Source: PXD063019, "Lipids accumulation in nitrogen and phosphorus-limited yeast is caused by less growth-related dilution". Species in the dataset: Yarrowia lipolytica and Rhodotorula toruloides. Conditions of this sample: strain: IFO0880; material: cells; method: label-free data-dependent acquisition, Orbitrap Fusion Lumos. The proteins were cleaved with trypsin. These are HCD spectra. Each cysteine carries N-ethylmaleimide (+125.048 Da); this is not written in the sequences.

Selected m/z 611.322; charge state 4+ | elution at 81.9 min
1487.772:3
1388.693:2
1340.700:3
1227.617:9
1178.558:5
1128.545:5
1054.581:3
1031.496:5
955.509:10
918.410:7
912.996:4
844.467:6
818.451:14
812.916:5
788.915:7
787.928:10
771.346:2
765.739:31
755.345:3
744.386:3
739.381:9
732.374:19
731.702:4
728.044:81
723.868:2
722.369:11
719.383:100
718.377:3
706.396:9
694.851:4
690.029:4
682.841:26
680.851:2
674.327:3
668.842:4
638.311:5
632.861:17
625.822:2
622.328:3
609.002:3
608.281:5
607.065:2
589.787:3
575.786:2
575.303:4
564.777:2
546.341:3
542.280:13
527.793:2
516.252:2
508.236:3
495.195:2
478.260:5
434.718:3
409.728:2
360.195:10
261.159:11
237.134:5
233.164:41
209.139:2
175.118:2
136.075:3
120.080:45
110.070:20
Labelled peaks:
175.12,y1 +R
622.33,y5
719.38,y6 +P
360.20,y6++
818.45,y7 +V
409.73,y7++
955.51,y8 +H
478.26,y8++
1054.58,y9 +V
527.79,y9++
632.86,y11++ +PI
706.40,y12++ +F
787.93,y13++ +Y
844.47,y14++ +L
913.00,y15++ +H
609.00,y15+++
690.03,y17+++ +NE
728.04,y18+++ +N
765.74,y19+++ +L
261.16,b2 +FL
755.35,b6
434.72,b7++ +L
1031.50,b8 +Y
516.25,b8++
1178.56,b9 +F
589.79,b9++
638.31,b10++ +P
1388.69,b11 +I
694.85,b11++
1487.77,b12 +V
744.39,b12++
812.92,b13++ +H
542.28,b13+++
575.30,b14+++ +V
233.16,a2
607.07,prec-NH3++++
209.14,internal VH-CO
237.13,internal VH
495.20,internal NNEH
546.34,internal PIVHV
110.07,imm H
120.08,imm F
136.08,imm Y
Rank 1: FLNNEHLYFPIVHVPTFQAR - 0.99
PTMs: none | Calculated mass: 2441.2644 Da | Matched intensity: 80% | Cleavages seen: 15 of 19 | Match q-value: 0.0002 | Measured neutral mass: 2441.259 Da